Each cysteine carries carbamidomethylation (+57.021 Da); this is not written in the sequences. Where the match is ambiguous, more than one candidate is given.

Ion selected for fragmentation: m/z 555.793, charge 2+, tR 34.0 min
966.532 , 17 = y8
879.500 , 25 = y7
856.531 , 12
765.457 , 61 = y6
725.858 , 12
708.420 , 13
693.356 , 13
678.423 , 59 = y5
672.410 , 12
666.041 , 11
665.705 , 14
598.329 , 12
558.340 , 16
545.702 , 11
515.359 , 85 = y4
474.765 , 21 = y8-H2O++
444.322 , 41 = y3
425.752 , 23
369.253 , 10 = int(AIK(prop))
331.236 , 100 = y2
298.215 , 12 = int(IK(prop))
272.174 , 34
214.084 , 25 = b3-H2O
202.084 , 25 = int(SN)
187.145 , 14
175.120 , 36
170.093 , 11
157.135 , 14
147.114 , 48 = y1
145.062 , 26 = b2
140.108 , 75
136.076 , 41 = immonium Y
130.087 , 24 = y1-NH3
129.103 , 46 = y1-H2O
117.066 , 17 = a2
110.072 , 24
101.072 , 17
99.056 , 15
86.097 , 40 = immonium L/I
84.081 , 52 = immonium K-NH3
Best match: GSSNSYAIK(prop)K
Confidence: 0.90
Modifications: propionylation on K9; Chemical formula: C48H79N13O17; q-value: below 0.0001; Protein: Small ribosomal subunit protein uS7 (RPS5, P46782)

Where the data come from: Species in the dataset: Escherichia coli and Homo sapiens. The study tests whether pre-fixing cells with 4% formaldehyde, optionally followed by Triton X-100 permeabilization, preserves cell structure and improves in situ protein labeling and crosslinking for crosslinking mass spectrometry. These runs are monovalent NHS-ester labeling experiments in A549 lung carcinoma cells, comparing live cells with formaldehyde-fixed and fixed plus permeabilized cells, to measure the percent of the proteome labeled. Cleaved with trypsin. The instrument was Orbitrap Eclipse, and the fragmentation method was HCD.